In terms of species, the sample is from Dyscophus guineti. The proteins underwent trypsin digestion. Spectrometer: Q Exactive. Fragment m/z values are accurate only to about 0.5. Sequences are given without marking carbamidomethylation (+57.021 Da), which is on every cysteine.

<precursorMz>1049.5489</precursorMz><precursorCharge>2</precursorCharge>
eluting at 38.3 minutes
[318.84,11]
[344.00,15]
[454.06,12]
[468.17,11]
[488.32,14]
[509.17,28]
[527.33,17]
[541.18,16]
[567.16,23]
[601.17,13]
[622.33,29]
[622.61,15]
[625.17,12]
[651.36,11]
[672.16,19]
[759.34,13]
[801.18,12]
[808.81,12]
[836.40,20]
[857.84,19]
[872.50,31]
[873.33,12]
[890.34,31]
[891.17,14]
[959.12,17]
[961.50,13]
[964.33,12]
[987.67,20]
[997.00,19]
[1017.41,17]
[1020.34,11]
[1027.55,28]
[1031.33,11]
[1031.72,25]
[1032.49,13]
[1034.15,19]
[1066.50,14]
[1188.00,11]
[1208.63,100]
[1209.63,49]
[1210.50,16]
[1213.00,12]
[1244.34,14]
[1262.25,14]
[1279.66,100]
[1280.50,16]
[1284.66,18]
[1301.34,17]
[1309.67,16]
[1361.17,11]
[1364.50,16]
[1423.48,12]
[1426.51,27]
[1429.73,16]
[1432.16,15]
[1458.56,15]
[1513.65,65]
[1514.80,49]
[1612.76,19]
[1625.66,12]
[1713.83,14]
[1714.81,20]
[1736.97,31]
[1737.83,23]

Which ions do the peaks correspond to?
468.17,b5-H2O
509.17,y4
567.16,b6-H2O
622.33,y5
672.16,b7
836.40,y7
890.34,b9
891.17,b9+i
964.33,y8
1208.63,y10
1209.63,y10+i
1279.66,y11
1280.50,y11+i
1458.56,b14-H2O
1513.65,y13
1514.80,y13+i
1612.76,y14
1713.83,y15
1736.97,b16
1737.83,b16+i

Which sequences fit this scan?
GDVITVSM(+15.99)APFQTILFQSK (confidence 99%)

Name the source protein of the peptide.
PRIT domain-containing protein (A0AAU7BBB6), residues 2795 to 2813.

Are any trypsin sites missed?
No missed sites.

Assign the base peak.
Assignment for m/z 1208.63: y10, i.e. the last 10 residues (PFQTILFQSK), charge 1+.

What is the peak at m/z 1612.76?
m/z 1612.76: y14, the last 14 residues (VSMAPFQTILFQSK), charge 1+.